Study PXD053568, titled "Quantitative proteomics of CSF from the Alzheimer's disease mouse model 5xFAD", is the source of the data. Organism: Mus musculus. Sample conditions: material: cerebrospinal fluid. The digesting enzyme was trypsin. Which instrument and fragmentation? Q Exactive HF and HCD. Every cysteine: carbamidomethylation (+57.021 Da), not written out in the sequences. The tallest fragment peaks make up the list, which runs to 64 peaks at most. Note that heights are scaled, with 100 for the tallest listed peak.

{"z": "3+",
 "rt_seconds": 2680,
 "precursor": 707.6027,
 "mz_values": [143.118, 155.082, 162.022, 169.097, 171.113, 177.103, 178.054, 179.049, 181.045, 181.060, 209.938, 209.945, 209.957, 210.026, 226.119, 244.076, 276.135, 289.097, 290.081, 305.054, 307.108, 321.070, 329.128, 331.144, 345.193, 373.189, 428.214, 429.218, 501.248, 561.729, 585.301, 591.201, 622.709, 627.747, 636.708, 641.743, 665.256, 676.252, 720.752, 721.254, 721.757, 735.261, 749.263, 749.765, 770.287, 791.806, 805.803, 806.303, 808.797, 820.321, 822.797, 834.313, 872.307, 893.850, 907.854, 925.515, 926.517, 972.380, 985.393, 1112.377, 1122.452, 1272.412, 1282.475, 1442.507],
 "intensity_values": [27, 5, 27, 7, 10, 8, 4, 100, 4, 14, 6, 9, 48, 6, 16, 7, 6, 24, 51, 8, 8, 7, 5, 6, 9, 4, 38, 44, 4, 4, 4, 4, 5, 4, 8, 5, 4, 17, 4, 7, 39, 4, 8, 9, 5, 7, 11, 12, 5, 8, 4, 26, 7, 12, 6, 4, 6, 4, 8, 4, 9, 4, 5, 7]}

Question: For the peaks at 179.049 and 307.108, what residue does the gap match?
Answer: It works out to 128.059, which fits glutamine (Q) (residue mass 128.059).

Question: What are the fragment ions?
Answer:
  179.049 y1 +C
  307.108 y2 +Q
  171.113 b2 +AV
  331.144 b3 +C
  872.307 b7
  985.393 b8 +I
  1122.452 b9 +H
  561.729 b9^2
  1282.475 b10 +C
  641.743 b10^2
  1442.507 b11 +C
  721.757 b11^2
  770.287 b12^2 +P
  805.803 b13^2 +A
  834.313 b14^2 +G
  907.854 b15^2 +F
  289.097 y2-H2O
  290.081 y2-NH3
  143.118 a2
  169.097 PA internal
  226.119 PAG internal
  276.135 FQ internal
  321.070 CC internal
  329.128 CPA internal
  373.189 PAGF internal
  501.248 PAGFQ internal
  806.303 b13^2 M+1

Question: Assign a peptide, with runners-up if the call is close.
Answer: {"AVCCEDHIHCCPAGFQC": "99%"}

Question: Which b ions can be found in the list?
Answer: b2, b3, b7, b8, b9, b10, b11, b12, b13, b14 and b15.

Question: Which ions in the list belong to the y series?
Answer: y1 and y2.

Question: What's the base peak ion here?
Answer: m/z 179.049 is y1: the last residue (C), charge 1+.